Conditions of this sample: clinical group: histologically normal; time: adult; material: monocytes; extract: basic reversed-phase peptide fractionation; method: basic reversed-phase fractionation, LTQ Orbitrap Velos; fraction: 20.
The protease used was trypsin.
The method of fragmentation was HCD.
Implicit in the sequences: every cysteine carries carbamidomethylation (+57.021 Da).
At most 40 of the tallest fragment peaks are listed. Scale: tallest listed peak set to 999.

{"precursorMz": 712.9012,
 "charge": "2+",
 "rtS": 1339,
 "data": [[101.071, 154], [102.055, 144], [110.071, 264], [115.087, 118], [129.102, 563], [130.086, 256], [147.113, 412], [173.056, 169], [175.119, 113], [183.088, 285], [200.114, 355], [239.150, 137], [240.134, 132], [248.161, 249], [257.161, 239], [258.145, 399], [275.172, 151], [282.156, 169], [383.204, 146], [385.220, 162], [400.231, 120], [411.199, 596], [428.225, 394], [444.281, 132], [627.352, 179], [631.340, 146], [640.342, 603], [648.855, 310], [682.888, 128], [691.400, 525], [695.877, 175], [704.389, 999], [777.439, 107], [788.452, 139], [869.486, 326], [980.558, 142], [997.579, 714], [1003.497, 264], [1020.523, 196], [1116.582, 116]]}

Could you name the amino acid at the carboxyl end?
K, lysine.

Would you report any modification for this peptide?
Yes, the peptide is modified: carbamylation on the N-terminus.

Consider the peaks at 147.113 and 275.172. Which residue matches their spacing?
Gap 128.059: glutamine (Q), residue mass 128.059.

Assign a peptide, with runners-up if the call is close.
[Carbamyl]-RVEPLRNELQK
Confidence: 99%

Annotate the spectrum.
147.113 is y1, 275.172 is y2, 631.340 is y5, 997.579 is y8, 200.114 is b1, 428.225 is b3, 129.102 is y1-H2O, 130.086 is y1-NH3, 257.161 is y2-H2O, 258.145 is y2-NH3, 385.220 is y6-H2O(2+), 980.558 is y8-NH3, 282.156 is b2-NH3, 411.199 is b3-NH3, 777.439 is b6-NH3, 1020.523 is b8-NH3, 400.231 is a3, 704.389 is parent-NH3(2+), 101.071 is imm Q, 102.055 is imm E

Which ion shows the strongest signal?
m/z 704.389 corresponds to parent-NH3(2+), i.e. the whole peptide after loss of ammonia.